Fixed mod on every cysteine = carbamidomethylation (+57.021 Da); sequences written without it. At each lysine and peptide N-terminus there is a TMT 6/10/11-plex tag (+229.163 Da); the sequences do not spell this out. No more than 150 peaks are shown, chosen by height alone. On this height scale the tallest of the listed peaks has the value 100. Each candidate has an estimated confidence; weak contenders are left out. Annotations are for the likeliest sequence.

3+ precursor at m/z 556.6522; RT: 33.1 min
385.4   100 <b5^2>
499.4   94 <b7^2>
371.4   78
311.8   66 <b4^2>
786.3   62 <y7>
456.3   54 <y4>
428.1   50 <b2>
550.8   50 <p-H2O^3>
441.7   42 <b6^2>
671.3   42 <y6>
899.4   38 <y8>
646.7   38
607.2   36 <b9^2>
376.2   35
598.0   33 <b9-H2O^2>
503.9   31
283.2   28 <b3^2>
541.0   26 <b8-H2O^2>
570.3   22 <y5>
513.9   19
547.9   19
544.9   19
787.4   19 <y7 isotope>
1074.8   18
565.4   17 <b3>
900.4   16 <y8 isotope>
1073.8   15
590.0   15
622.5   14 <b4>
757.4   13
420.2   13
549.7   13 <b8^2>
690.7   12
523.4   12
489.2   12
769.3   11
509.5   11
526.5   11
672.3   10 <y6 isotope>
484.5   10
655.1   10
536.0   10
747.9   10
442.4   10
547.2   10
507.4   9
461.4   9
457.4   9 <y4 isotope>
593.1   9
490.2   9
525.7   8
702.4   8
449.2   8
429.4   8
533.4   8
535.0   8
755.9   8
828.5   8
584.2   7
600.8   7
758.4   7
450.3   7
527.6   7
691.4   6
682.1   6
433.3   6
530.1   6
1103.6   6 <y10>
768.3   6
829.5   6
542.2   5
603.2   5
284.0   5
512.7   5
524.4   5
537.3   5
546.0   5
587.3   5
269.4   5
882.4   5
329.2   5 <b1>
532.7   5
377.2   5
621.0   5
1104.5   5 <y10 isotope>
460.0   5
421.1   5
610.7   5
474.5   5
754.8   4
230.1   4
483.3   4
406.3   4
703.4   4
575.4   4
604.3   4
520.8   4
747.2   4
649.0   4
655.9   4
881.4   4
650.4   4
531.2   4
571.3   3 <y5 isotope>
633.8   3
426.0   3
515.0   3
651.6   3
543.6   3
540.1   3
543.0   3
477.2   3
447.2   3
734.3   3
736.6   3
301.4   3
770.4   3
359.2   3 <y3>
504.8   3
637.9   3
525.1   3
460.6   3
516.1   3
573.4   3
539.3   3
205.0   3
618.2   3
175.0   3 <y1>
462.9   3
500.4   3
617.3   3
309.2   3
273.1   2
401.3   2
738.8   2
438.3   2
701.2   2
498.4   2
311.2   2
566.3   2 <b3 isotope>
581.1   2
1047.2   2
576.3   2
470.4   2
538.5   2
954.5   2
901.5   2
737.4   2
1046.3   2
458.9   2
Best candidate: VVHGFLDTNPAIR
Posterior probability: 0.99
Modifications: only the fixed ones
Elemental formula: C73[13C]4H123N20[15N]O20
Theoretical neutral mass: 1666.9358 Da
Error: -0.6 ppm
Explained intensity: 50%
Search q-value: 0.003
Taxon: Homo sapiens
Precursor neutral mass: 1666.935 Da
Termini: one end was not made by the enzyme

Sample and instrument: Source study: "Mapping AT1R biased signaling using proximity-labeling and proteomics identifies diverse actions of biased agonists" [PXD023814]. This one is from Homo sapiens. Experimental condition: material: cells (streptavidin-enriched proximity-labeled proteins); genotype: doxycycline-inducible AT1R-APEX overexpression; extract: biotin-streptavidin enrichment; method: TMT multiplexed labeling, Orbitrap. Proteins were proteolysed with trypsin. Fragmentation was carried out by CID. Fragments were measured at unit resolution, so match them within 0.5 m/z.